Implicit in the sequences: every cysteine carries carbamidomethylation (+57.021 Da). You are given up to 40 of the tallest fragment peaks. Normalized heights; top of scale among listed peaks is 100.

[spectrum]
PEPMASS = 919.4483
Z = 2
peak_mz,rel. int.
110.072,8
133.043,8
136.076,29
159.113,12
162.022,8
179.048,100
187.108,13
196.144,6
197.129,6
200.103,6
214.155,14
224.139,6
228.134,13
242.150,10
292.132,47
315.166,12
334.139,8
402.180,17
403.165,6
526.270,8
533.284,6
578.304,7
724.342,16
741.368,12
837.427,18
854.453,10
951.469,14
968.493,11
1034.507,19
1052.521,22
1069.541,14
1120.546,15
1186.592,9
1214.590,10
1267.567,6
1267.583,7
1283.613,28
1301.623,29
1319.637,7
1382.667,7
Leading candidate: QALQHYLNTYSVQIC
ID confidence: firm
Modified residues: only the fixed ones
Chemical formula: C81H124N22O25S
Calculated mass: 1836.8829 Da
Precursor mass error: -0.4 ppm
Matched intensity: 78%
Bond coverage: 9 of 14
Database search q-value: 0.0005
Precursor neutral mass: 1836.882 Da
Stretches of unproven order: Q1-A2, L3-H5, Y10-S11, V12-Q13
Ion assignments: y1 179.048, y2 292.132, immonium Y 136.076, b11-H2O 1301.623, b9-NH3 1052.521, b7-NH3 837.427, y3-H2O 402.180, b6-NH3 724.342, b8-NH3 951.469, int LQ-CO 214.155, b9 1069.541, int SV 187.108, int LN 228.134, b6 741.368, int SVQ 315.166, int SV-CO 159.113, b8 968.493, b7 854.453, int LQ 242.150, b10-H2O 1214.590, b9-H2O(2+) 526.270, immonium C(cam) 133.043, immonium H 110.072, b5 578.304, b11 1319.637, y3-NH3 403.165, b2 200.103

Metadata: Species in the dataset: Spodoptera frugiperda and Trichoplusia ni. Sample conditions: strain: Sf21; material: cells; extract: tryptic peptides, high pH reversed-phase prefractionated; method: MaxQuant Andromeda peak list, HCD FTMS. Cleavage enzyme: trypsin. Note that fragments of known charge are reported as if singly charged.